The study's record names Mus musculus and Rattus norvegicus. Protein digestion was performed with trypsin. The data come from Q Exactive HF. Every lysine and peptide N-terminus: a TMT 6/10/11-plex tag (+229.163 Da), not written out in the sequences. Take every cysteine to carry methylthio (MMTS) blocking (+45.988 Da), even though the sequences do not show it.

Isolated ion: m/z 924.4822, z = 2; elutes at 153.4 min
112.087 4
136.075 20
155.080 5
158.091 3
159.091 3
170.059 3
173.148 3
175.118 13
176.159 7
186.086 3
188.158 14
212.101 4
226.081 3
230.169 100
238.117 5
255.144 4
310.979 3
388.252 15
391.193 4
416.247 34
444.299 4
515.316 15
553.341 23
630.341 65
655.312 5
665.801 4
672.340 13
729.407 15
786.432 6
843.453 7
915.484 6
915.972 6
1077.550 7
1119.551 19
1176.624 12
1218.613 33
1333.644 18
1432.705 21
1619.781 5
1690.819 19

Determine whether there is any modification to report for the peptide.
Negative.

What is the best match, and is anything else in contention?
WVDVGGAYVGPTQNR
ID confidence: 99%

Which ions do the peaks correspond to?
230.169 cleaved tag | 630.341 b3 | 416.247 b1 | 1218.613 y12 | 1432.705 y14 | 136.075 imm(Y) | 1119.551 y11 | 1333.644 y13 | 729.407 b4 | 515.316 b2 | 388.252 a1 | 175.118 y1 | 672.340 y6 | 1176.624 b9 | 1077.550 b8 | 843.453 b6 | 786.432 b5 | 915.972 p-NH3 2+ | 915.484 p-H2O 2+ | 655.312 y6-NH3 | 155.080 GP internal | 112.087 imm(R-NH3) | 391.193 GAYV internal | 159.091 imm(W) | 186.086 GGA internal | 158.091 y1-NH3

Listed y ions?
y1, y6, y11, y12, y13 and y14.

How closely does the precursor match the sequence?
-1.6 ppm, based on a calculated m/z of 924.4837.

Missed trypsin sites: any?
No site was missed.